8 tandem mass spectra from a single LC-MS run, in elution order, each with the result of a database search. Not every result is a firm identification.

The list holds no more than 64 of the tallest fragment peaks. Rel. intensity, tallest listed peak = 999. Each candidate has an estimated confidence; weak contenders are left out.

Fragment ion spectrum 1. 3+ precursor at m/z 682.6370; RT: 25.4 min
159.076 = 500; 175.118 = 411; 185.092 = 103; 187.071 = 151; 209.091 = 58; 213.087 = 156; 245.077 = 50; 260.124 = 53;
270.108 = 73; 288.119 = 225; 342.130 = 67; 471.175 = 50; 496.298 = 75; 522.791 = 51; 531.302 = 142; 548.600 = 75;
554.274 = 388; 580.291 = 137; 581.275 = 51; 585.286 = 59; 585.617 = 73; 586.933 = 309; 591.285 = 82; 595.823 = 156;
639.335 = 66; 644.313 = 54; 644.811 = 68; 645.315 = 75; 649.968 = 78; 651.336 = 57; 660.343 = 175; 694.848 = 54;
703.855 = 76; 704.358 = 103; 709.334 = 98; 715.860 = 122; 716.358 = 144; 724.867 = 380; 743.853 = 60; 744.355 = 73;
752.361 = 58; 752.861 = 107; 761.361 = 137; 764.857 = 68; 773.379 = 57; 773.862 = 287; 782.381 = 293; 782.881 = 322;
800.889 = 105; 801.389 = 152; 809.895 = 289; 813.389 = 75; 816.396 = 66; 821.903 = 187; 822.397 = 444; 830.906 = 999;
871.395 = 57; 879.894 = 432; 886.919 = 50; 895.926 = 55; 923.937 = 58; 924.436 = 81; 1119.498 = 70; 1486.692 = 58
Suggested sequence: TGEPDEEEGTFRSS(+79.97)IRR
Reliability: tentative
Other possibilities: TGEPDEEEGTFRS(+79.97)SIRR, tentative; TGEPDEEEGT(+79.97)FRSSIRR, doubtful
Localization is not certain.
Observed mass: 2044.889 Da
Assigned peaks, taking the likeliest candidate:
b2	159.076
y1	175.118
internal-PD-CO	185.092
internal-GE	187.071
internal-PD	213.087
internal-DE	245.077
a3	260.124
b3-H2O	270.108
b3	288.119
internal-EPD	342.130
internal-EPDE	471.175
y9-H3PO4++	531.302
y9++	580.291
y14+++	586.933
y10-H3PO4++	595.823
y10++	644.811
y10++ isotope	645.315
prec-H3PO4+++	649.968
y11-H3PO4++	660.343
y11++	709.334
y12-H3PO4++	724.867
y12-H2O++	764.857
y12++	773.862
y13-H3PO4++	782.381
y13-H3PO4++ isotope	782.881
y14-H3PO4++	830.906
y14++	879.894
y16-H3PO4++	923.937
y16-H3PO4++ isotope	924.436

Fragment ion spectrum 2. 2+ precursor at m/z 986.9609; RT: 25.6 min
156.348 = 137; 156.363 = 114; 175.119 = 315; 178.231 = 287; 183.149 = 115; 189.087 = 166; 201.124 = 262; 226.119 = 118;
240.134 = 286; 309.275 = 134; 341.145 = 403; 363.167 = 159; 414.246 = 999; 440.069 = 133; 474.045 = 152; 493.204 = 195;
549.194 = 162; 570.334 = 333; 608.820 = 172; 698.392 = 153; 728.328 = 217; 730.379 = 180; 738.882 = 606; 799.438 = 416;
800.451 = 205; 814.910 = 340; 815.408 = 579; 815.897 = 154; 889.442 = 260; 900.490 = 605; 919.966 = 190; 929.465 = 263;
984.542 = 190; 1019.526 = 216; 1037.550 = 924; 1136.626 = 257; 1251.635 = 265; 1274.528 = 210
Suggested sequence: EVST(+79.97)PQDVHTTQGVPAAR
Reliability: leaning
Other possibilities: EVS(+79.97)TPQDVHTTQGVPAAR, doubtful
Localization is not certain.
Observed mass: 1971.907 Da
Assigned peaks, taking the likeliest candidate:
y1	175.119
a2	201.124
internal-PQ	226.119
internal-PAA	240.134
internal-PQD	341.145
y4	414.246
y6	570.334
y7	698.392
y14++	738.882
y8	799.438
y9	900.490
y10-H2O	1019.526
y10	1037.550
y11	1136.626
y12	1251.635

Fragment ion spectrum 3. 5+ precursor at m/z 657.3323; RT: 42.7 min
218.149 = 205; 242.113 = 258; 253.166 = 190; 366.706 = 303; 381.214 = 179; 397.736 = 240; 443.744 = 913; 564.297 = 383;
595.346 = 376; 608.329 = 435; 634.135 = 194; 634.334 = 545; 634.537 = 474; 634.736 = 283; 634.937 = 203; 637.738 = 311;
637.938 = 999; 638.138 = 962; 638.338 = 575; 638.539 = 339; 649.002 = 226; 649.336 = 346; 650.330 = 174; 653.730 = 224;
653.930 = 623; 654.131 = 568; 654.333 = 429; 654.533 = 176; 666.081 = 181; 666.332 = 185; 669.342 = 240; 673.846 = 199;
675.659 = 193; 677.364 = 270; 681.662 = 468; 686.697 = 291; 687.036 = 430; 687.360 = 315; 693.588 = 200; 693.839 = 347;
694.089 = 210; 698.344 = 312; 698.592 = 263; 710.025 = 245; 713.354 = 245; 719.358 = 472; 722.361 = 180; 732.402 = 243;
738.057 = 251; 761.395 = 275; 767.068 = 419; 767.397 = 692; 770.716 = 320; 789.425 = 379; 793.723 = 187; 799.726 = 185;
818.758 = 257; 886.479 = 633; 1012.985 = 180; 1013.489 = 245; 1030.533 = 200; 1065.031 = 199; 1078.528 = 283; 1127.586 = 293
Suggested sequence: LRPTRTS(+79.97)SESIYSRPGSSIPGSPGHTIYAK
Reliability: doubtful
Other possibilities: LRPTRT(+79.97)SSESIYSRPGSSIPGSPGHTIYAK, doubtful; LRPT(+79.97)RTSSESIYSRPGSSIPGSPGHTIYAK, doubtful; LRPTRTSS(+79.97)ESIYSRPGSSIPGSPGHTIYAK, doubtful
Localization is not certain.
Observed mass: 3281.625 Da
Assigned peaks, taking the likeliest candidate:
y2	218.149
internal-PGS	242.113
b2-NH3	253.166
y6++	366.706
y3	381.214
b7-H3PO4++	397.736
y8++	443.744
y11++	564.297
y5	595.346
prec-H3PO4^5	637.738
prec-H3PO4^5 isotope	637.938
prec-H3PO4^5 2nd isotope	638.138
prec-H3PO4^5 3rd isotope	638.338
prec-H2O^5	653.730
prec-NH3^5	653.930
prec-NH3^5 isotope	654.131
prec-NH3^5 2nd isotope	654.333
prec-NH3^5 3rd isotope	654.533
b18+++	681.662
b12-H3PO4++	687.360
b19+++	719.358
y6	732.402
b21+++	770.716
y7	789.425
b22+++	799.726
y8	886.479
b18-H2O++	1012.985
b18-H2O++ isotope	1013.489
y10	1030.533
b19++	1078.528
y11	1127.586

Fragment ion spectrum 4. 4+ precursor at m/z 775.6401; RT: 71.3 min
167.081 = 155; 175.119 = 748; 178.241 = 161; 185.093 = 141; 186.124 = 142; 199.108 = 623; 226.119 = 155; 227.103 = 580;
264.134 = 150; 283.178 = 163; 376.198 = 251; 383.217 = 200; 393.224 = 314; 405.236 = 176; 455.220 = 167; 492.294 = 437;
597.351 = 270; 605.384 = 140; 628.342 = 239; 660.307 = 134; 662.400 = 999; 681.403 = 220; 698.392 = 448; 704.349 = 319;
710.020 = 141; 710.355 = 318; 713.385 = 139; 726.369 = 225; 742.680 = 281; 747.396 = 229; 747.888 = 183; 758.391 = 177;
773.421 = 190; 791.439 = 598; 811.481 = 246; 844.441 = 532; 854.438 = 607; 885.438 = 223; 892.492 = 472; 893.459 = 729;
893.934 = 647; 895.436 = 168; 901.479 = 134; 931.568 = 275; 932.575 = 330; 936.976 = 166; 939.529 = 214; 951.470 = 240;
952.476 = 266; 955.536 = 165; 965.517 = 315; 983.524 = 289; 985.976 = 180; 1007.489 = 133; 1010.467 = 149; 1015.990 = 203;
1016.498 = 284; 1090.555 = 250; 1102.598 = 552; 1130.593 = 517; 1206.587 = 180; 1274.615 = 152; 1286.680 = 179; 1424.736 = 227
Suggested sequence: LRPQSVQSSFPSPPS(+79.97)PSSDVQLTTLAHR
Reliability: leaning
Other possibilities: none found
Observed mass: 3098.531 Da
Assigned peaks:
y1	175.119
y3	383.217
b7++	405.236
y5	597.351
b6	681.403
y6	698.392
y14-H3PO4++	747.396
b7-H2O	791.439
y7	811.481
y16-H3PO4++	844.441
y8	939.529
a9	955.536
b9-H2O	965.517
b9	983.524
a10	1102.598
b10	1130.593
y13	1424.736

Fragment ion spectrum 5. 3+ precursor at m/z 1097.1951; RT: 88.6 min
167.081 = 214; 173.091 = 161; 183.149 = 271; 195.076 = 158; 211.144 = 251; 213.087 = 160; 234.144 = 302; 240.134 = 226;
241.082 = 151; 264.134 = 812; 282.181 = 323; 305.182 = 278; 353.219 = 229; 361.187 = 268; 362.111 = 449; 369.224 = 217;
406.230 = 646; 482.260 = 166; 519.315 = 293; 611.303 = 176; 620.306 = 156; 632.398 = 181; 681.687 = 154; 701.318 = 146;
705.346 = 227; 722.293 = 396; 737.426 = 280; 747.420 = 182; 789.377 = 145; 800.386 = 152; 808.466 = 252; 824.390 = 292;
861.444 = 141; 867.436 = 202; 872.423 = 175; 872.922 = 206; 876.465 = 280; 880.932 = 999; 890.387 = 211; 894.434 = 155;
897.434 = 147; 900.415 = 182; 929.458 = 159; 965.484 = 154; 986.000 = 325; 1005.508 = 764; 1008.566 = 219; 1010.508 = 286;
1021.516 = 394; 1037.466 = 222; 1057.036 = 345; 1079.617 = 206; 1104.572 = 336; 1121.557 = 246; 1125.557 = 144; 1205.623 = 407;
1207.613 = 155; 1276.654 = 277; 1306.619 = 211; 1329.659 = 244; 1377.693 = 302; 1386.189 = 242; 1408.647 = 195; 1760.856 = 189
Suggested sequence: ELSSAVS(+79.97)PPNLHSDTPTFSYASLAGPTIPPR
Reliability: doubtful
Other possibilities: ELSS(+79.97)AVSPPNLHSDTPTFSYASLAGPTIPPR, doubtful; ELSSAVSPPNLHSDTPTFSY(+79.97)ASLAGPTIPPR, doubtful; ELS(+79.97)SAVSPPNLHSDTPTFSYASLAGPTIPPR, doubtful
Localization is not certain.
Observed mass: 3288.563 Da
Assigned peaks, taking the likeliest candidate:
y3	369.224
y7	737.426
y8	808.466
y10	1008.566
y11	1079.617

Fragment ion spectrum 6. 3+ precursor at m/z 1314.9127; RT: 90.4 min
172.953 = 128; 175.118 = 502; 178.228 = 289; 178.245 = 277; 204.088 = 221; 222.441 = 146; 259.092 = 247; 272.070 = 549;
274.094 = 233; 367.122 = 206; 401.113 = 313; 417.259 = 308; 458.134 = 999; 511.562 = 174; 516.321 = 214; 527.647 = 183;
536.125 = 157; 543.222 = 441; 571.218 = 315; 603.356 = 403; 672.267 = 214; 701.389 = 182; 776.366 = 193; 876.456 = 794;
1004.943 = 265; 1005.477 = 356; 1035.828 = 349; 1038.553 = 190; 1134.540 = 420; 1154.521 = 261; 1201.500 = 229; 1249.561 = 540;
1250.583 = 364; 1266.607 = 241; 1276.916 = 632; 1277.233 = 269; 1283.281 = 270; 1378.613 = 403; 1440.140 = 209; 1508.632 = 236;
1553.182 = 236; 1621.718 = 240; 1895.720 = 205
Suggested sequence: (-17.03)-QC(+57.02)EGITS(+79.97)PEGSKSIVEGIIEEEEEDEEGSESVNKR
Reliability: tentative
Other possibilities: (-17.03)-QC(+57.02)EGITSPEGSKS(+79.97)IVEGIIEEEEEDEEGSESVNKR, doubtful; (-17.03)-QC(+57.02)EGITSPEGS(+79.97)KSIVEGIIEEEEEDEEGSESVNKR, doubtful
Localization is not certain.
Observed mass: 3941.716 Da
Assigned peaks, taking the likeliest candidate:
y1	175.118
internal-EE	259.092
b2	272.070
b3	401.113
y3	417.259
b4	458.134
y4	516.321
a5	543.222
b5	571.218
y5	603.356
b6	672.267
y8	876.456
y10	1134.540
y11	1249.561
y12	1378.613

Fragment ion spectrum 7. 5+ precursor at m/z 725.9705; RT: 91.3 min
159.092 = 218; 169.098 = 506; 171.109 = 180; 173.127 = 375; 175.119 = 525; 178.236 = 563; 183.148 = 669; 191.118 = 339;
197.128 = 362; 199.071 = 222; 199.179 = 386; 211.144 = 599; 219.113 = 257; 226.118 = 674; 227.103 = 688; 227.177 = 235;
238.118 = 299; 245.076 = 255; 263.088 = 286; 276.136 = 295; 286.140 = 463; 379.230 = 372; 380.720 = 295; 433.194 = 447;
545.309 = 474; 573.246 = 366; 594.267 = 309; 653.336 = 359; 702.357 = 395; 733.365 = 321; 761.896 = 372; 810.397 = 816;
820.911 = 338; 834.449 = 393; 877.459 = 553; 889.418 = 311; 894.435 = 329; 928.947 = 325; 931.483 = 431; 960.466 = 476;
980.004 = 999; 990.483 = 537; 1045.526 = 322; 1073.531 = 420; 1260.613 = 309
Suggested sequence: LPPAPC(+57.02)IRPGGS(+79.97)PPAAPASASLPQPILSNQGILGDE
Reliability: tentative
Other possibilities: none found
Observed mass: 3624.816 Da
Assigned peaks:
a2	183.148
b2	211.144
y2-H2O	245.076
y2	263.088
internal-LGD	286.140
b4	379.230
y4	433.194
b16++	810.397
b18++	894.435
b19-H2O++	928.947
y10	1045.526
b22++	1073.531

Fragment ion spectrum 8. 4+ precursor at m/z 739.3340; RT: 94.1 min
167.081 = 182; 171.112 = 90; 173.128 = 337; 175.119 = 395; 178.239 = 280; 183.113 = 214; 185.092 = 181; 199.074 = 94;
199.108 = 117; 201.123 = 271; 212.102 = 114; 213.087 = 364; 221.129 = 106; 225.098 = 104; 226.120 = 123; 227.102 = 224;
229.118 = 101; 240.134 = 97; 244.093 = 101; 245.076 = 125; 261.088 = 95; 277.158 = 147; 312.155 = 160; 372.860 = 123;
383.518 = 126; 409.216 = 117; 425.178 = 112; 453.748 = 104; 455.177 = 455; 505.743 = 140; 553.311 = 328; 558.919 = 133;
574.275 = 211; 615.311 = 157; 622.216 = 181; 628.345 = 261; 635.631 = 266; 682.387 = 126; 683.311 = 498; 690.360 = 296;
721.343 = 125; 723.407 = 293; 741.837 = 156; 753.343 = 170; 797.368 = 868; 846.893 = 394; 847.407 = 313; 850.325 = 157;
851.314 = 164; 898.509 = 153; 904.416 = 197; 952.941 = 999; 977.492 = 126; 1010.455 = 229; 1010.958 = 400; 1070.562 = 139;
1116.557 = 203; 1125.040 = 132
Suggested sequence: SLPS(+79.97)LEDIDPDVLDSMHSLGC(+57.02)FRDR
Reliability: leaning
Other possibilities: S(+79.97)LPSLEDIDPDVLDSMHSLGC(+57.02)FRDR, doubtful
Localization is not certain.
Observed mass: 2953.307 Da
Assigned peaks, taking the likeliest candidate:
internal-LG	171.112
a2	173.128
y1	175.119
b2-H2O	183.113
internal-DP-CO	185.092
b2	201.123
internal-DP	213.087
internal-HS	225.098
internal-DI	229.118
internal-ED	245.076
internal-PDV	312.155
y8++	505.743
y9++	574.275
internal-PS(+79.97)LED	622.216
y16+++	635.631
y11++	683.311
y5	753.343
y13++	797.368
y14++	846.893
y15++	904.416
y16++	952.941
y17++	1010.455
y17++ isotope	1010.958

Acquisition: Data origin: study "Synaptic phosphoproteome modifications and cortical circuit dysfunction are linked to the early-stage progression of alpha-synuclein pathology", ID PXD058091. Sample origin: Mus musculus. Proteins were subjected to digestion with trypsin. Instrument: Orbitrap Fusion Lumos; fragmentation: HCD.